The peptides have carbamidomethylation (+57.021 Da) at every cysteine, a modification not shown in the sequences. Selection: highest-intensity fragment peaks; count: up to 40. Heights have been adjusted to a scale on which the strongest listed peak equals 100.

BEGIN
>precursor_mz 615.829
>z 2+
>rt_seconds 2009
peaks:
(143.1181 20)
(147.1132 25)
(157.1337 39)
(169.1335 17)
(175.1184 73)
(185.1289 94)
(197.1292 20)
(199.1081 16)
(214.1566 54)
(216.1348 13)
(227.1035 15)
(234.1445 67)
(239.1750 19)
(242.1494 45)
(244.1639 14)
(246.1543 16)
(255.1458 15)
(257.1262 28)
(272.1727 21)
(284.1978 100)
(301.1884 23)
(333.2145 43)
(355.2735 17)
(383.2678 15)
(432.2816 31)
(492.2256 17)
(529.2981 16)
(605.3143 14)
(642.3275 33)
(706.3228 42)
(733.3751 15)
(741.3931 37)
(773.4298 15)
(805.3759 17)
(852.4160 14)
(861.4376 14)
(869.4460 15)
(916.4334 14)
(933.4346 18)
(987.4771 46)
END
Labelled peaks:
  175.12 y1 +R
  272.17 y2 +P
  706.32 y6
  805.38 y7 +V
  933.43 y8 +Q
  185.13 b2 +AL
  255.15 y2-NH3
  741.39 y7-CH4SO
  869.45 y8-CH4SO
  916.43 y8-NH3
  157.13 a2
Leading candidate: ALLQVGETM(+15.99)PR (confident, 99%)
Formula: C52H91N15O17S; Theoretical neutral mass: 1229.6438 Da; Share of listed intensity explained: 33%; Backbone bonds with an ion: 6 of 10; From protein: Monoacylglycerol lipase (Rv0183, O07427); Position in protein: 199-209; Organism: Mycobacterium tuberculosis; Residues whose order the peaks leave open: A1-L2, G6-M9

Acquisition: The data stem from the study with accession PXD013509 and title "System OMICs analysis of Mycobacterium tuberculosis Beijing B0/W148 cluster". The specimen is from Mycobacterium tuberculosis. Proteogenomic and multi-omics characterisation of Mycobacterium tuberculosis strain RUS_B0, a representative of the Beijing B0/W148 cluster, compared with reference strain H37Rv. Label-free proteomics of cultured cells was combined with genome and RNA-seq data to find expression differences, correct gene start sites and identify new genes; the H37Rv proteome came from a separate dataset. Experimental condition: material: cells; medium: Middlebrook 7H9 with OADC; extract: whole-cell lysate, in-gel trypsin digest. The protease used was trypsin. Which instrument? Q Exactive.